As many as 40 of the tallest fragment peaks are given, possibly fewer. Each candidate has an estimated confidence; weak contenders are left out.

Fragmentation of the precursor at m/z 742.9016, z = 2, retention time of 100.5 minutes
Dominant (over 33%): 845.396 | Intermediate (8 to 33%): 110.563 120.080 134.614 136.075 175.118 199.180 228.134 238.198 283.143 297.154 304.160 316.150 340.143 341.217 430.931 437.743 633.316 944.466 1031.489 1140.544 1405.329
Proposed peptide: LINLSVPDTIDER
How sure: 98%
Lower-ranked matches: none close
Modifications: none
Chemical formula: C64H109N17O23
Theoretical neutral mass: 1483.7882 Da
Bond coverage: 7 of 12
Precursor neutral mass: 1483.789 Da
Residues the ladder does not order: L1-N3, P7-D8, T9-D11
What each peak is:
175.118 → y1
199.180 → a2
228.134 → int IN
304.160 → y2
341.217 → b3
633.316 → y5
845.396 → y7
944.466 → y8
1031.489 → y9

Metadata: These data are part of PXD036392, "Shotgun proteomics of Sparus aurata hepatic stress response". The sample derives from Sparus aurata. Enzyme: trypsin. What were the spectra measured on? Q Exactive.